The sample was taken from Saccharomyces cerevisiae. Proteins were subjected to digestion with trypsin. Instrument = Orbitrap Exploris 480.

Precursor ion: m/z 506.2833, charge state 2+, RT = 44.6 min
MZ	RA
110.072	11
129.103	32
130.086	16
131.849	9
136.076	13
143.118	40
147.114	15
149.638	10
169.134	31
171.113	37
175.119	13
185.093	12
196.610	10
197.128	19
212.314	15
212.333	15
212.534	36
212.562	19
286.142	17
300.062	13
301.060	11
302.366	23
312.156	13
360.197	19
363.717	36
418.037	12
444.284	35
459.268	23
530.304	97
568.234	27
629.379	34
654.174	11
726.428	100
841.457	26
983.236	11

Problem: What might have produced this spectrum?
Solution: {"VADPVAVANR": 0.99}

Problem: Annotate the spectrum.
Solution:
  175.119 y1 +R
  360.197 y3 +AN
  459.268 y4 +V
  530.304 y5 +A
  629.379 y6 +V
  726.428 y7 +P
  363.717 y7²⁺
  841.457 y8 +D
  171.113 b2 +VA
  286.142 b3 +D
  143.118 a2
  169.134 internal PV-CO
  197.128 internal PV
  312.156 internal DPV